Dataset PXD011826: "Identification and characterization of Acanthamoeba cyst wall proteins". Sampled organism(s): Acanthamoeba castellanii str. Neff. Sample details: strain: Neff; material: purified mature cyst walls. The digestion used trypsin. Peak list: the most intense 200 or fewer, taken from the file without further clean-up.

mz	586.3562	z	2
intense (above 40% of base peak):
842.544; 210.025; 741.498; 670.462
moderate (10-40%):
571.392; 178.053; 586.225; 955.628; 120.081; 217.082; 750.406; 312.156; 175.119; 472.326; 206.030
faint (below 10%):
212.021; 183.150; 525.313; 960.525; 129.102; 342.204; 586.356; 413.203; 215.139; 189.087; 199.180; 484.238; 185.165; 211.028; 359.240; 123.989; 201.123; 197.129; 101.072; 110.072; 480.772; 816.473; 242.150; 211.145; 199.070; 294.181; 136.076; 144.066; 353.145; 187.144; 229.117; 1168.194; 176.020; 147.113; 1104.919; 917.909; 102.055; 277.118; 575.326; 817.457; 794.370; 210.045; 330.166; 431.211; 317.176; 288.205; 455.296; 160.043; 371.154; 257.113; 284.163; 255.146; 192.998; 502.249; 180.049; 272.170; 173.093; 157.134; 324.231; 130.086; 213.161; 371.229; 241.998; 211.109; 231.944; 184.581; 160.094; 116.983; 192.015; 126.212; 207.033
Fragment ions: 175.119 [y1 +R]; 288.205 [y2 +L]; 359.240 [y3 +A]; 472.326 [y4 +L]; 571.392 [y5 +V]; 670.462 [y6 +V]; 741.498 [y7 +A]; 842.544 [y8 +T]; 955.628 [y9 +I]; 217.082 [b2 +DT]; 330.166 [b3 +I]; 431.211 [b4 +T]; 502.249 [b5 +A]; 455.296 [y4-NH3]; 199.070 [b2-H2O]; 312.156 [b3-H2O]; 413.203 [b4-H2O]; 484.238 [b5-H2O]; 189.087 [a2]; 586.356 [parent 2+]; 173.093 [int TA]; 185.165 [int VL-CO]; 187.144 [int TI-CO]; 197.129 [int TI-H2O]; 213.161 [int VL]; 215.139 [int TI]; 371.229 [int TAVV]
Peptide call: DTITAVVLALR (confidence 99%)
Elemental formula: C52H94N14O16 | Theoretical neutral mass: 1170.6972 Da | Mass error: +0.5 ppm | Share of listed intensity explained: 54% | Bonds covered: 9 of 10 | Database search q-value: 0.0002 | Protein match: CBS domain containing protein (ACA1_076220, L8GLR1) | Species: Acanthamoeba castellanii | Neutral mass: 1170.698 Da | Stretches of unproven order: D1-T2